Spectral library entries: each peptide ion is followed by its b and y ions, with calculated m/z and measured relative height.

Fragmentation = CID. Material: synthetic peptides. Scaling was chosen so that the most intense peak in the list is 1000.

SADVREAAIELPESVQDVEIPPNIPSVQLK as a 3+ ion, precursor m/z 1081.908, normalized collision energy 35
[
> [498.298, 20] [y9²⁺]
> [546.824, 380] [y10²⁺]
> [574.356, 10] [y5]
> [603.366, 20] [y11²⁺]
> [658.315, 20] [b6]
> [671.409, 240] [y6]
> [717.422, 10] [y13²⁺]
> [729.353, 30] [b7]
> [774.935, 10] [y14²⁺]
> [784.493, 50] [y7]
> [800.390, 50] [b8]
> [848.431, 20] [b16²⁺]
> [898.536, 90] [y8]
> [905.945, 60] [b17²⁺]
> [913.474, 130] [b9]
> [932.015, 20] [y17²⁺]
> [955.479, 220] [b18²⁺]
> [995.588, 100] [y9]
> [996.536, 50] [y18²⁺]
> [1020.000, 510] [b19²⁺]
> [1042.516, 130] [b10]
> [1045.062, 160] [y19²⁺]
> [1092.641, 1000] [y10]
> [1101.604, 30] [y20²⁺]
> [1125.068, 20] [b21²⁺]
> [1155.600, 290] [b11]
> [1166.126, 20] [y21²⁺]
> [1173.595, 20] [b22²⁺]
> [1205.725, 140] [y11]
> [1222.668, 30] [y22²⁺]
> [1230.616, 10] [b23²⁺]
> [1252.653, 20] [b12]
> [1258.186, 20] [y23²⁺]
> [1287.158, 280] [b24²⁺]
> [1293.705, 20] [y24²⁺]
> [1334.768, 100] [y12]
> [1335.685, 50] [b25²⁺]
> [1379.201, 20] [b26²⁺]
> [1381.696, 40] [b13]
> [1428.735, 40] [b27²⁺]
> [1433.836, 30] [y13]
> [1485.811, 10] [y27²⁺]
> [1492.764, 40] [b28²⁺]
> [1548.863, 30] [y14]
> [1567.796, 40] [b15]
> [1676.922, 10] [y15]
> [1695.855, 10] [b16]
]

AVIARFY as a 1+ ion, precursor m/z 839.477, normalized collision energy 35
[
> [284.197, 120] [b3]
> [329.150, 70] [y2]
> [355.234, 100] [b4]
> [485.251, 80] [y3]
> [511.335, 1000] [b5]
> [556.288, 70] [y4]
> [658.404, 450] [b6]
> [669.372, 50] [y5]
> [768.440, 20] [y6]
]

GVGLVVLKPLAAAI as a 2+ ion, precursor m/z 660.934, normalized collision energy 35
[
> [203.139, 64] [y2]
> [214.119, 11] [b3]
> [274.176, 32] [y3]
> [327.203, 96] [b4]
> [345.213, 21] [y4]
> [398.768, 21] [y8²⁺]
> [426.271, 277] [b5]
> [432.289, 11] [b9²⁺]
> [458.297, 21] [y5]
> [488.831, 32] [b10²⁺]
> [497.837, 74] [y10²⁺]
> [524.350, 64] [b11²⁺]
> [525.340, 287] [b6]
> [554.379, 43] [y11²⁺]
> [555.350, 351] [y6]
> [559.868, 319] [b12²⁺]
> [582.889, 96] [y12²⁺]
> [595.387, 925] [b13²⁺]
> [632.424, 553] [y13²⁺]
> [638.424, 1000] [b7]
> [683.445, 426] [y7]
> [766.519, 298] [b8]
> [796.529, 266] [y8]
> [863.571, 43] [b9]
> [895.598, 372] [y9]
> [976.655, 43] [b10]
> [994.666, 170] [y10]
> [1047.693, 128] [b11]
> [1118.730, 404] [b12]
> [1189.767, 53] [b13]
]

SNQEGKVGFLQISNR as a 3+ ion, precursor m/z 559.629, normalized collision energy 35
[
> [175.119, 30] [y1]
> [202.082, 120] [b2]
> [289.162, 190] [y2]
> [309.172, 150] [y5²⁺]
> [330.141, 100] [b3]
> [365.714, 90] [y6²⁺]
> [372.188, 20] [b7²⁺]
> [376.194, 1000] [y3]
> [400.698, 20] [b8²⁺]
> [459.183, 280] [b4]
> [467.759, 40] [y8²⁺]
> [474.233, 70] [b9²⁺]
> [489.278, 1000] [y4]
> [516.205, 90] [b5]
> [517.293, 290] [y9²⁺]
> [530.775, 580] [b10²⁺]
> [581.341, 60] [y10²⁺]
> [594.804, 700] [b11²⁺]
> [609.851, 710] [y11²⁺]
> [617.337, 760] [y5]
> [644.300, 180] [b6]
> [651.346, 520] [b12²⁺]
> [674.373, 760] [y12²⁺]
> [694.862, 120] [b13²⁺]
> [730.421, 360] [y6]
> [738.402, 780] [y13²⁺]
> [743.368, 70] [b7]
> [751.884, 50] [b14²⁺]
> [795.423, 20] [y14²⁺]
> [800.390, 90] [b8]
> [877.489, 30] [y7]
> [934.510, 50] [y8]
> [947.458, 160] [b9]
> [1033.579, 30] [y9]
> [1060.542, 90] [b10]
]

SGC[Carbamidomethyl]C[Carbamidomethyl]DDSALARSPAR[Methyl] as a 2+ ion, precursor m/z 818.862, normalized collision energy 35
[
> [260.172, 20] [y2]
> [305.091, 10] [b3]
> [357.224, 40] [y3]
> [392.743, 10] [y7²⁺]
> [428.262, 20] [y8²⁺]
> [444.257, 130] [y4]
> [465.122, 10] [b4]
> [471.778, 1000] [y9²⁺]
> [529.291, 540] [y10²⁺]
> [580.149, 20] [b5]
> [586.805, 40] [y11²⁺]
> [597.237, 40] [b11²⁺]
> [600.358, 20] [y5]
> [640.753, 40] [b12²⁺]
> [666.820, 50] [y12²⁺]
> [671.395, 30] [y6]
> [689.280, 10] [b13²⁺]
> [695.176, 80] [b6]
> [724.798, 30] [b14²⁺]
> [746.835, 90] [y13²⁺]
> [775.346, 50] [y14²⁺]
> [782.208, 50] [b7]
> [784.479, 20] [y7]
> [853.245, 10] [b8]
> [942.548, 120] [y9]
> [966.329, 20] [b9]
> [1037.366, 20] [b10]
> [1057.575, 20] [y10]
> [1193.467, 110] [b11]
> [1280.499, 50] [b12]
> [1448.589, 150] [b14]
]

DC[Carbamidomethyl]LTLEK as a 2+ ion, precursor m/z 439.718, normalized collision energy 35
[
> [147.113, 80] [y1]
> [276.065, 450] [b2]
> [382.205, 90] [y6²⁺]
> [389.149, 170] [b3]
> [490.197, 470] [b4]
> [603.281, 1000] [b5]
> [732.323, 140] [b6]
]

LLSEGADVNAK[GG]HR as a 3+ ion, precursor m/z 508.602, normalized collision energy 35
[
> [227.175, 80] [b2]
> [419.736, 30] [y6²⁺]
> [541.279, 80] [y9²⁺]
> [605.800, 20] [y10²⁺]
> [606.815, 10] [b11²⁺]
> [649.316, 1000] [y11²⁺]
> [705.858, 60] [y12²⁺]
]

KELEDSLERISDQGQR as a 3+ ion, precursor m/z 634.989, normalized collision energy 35
[
> [258.145, 20] [b2]
> [360.199, 10] [y3]
> [371.229, 10] [b3]
> [472.732, 20] [b8²⁺]
> [480.254, 40] [y8²⁺]
> [488.258, 510] [y4]
> [500.271, 20] [b4]
> [544.776, 20] [y9²⁺]
> [550.783, 20] [b9²⁺]
> [601.318, 50] [y10²⁺]
> [603.284, 70] [y5]
> [607.325, 50] [b10²⁺]
> [615.298, 90] [b5]
> [644.834, 220] [y11²⁺]
> [650.841, 10] [b11²⁺]
> [690.317, 60] [y6]
> [702.330, 230] [b6]
> [708.354, 270] [b12²⁺]
> [766.869, 140] [y13²⁺]
> [800.894, 10] [b14²⁺]
> [803.401, 60] [y7]
> [815.415, 20] [b7]
> [823.411, 1000] [y14²⁺]
> [864.924, 30] [b15²⁺]
> [887.932, 600] [y15²⁺]
> [944.457, 10] [b8]
> [1288.660, 40] [y11]
]

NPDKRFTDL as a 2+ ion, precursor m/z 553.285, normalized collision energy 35
[
> [212.103, 50] [b2]
> [247.129, 50] [y2]
> [326.177, 10] [y5²⁺]
> [327.130, 100] [b3]
> [348.177, 20] [y3]
> [379.701, 20] [b6²⁺]
> [390.224, 150] [y6²⁺]
> [430.225, 40] [b7²⁺]
> [447.738, 270] [y7²⁺]
> [455.225, 20] [b4]
> [487.738, 600] [b8²⁺]
> [495.245, 100] [y4]
> [496.264, 1000] [y8²⁺]
> [611.326, 20] [b5]
> [651.346, 90] [y5]
> [758.394, 40] [b6]
> [779.441, 310] [y6]
> [859.442, 20] [b7]
> [894.468, 50] [y7]
]